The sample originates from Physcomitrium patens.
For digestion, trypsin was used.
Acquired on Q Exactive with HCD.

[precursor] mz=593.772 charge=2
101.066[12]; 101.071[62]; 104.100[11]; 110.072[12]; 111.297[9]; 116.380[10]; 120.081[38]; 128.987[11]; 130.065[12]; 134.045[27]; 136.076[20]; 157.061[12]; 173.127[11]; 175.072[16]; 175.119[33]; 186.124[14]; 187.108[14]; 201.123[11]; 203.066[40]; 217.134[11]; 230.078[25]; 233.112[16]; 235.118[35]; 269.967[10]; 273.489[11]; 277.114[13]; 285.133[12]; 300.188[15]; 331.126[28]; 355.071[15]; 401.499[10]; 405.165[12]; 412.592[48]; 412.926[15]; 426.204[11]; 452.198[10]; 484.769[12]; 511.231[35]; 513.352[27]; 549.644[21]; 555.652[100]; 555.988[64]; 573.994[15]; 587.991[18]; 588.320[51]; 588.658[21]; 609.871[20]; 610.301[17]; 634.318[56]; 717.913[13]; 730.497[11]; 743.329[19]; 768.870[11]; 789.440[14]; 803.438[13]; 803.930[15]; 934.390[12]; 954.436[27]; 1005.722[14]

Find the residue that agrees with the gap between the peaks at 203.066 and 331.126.
The interval measures 128.060 and matches glutamine (Q), residue mass 128.059.

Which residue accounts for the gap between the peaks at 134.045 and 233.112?
The gap comes to 99.067. The residue that fits is valine (V), residue mass 99.068.

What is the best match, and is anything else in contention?
1. SDQLPHFEVD [firm]

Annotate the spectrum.
101.071 → immonium Q
110.072 → immonium H
120.081 → immonium F
134.045 → y1+
175.072 → a2+
203.066 → b2+
233.112 → y2+
331.126 → b3+
426.204 → b4-H2O+
743.329 → y6+
954.436 → b8+

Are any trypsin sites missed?
Missed cleavages: none.

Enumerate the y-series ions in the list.
y1, y2 and y6.

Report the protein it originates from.
NAD-dependent epimerase/dehydratase domain-containing protein (LOC112275182, A9SEW4), residues 208 to 217.

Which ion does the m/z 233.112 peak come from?
Identity of m/z 233.112: y2+ - the last 2 residues (VD), charge 1+.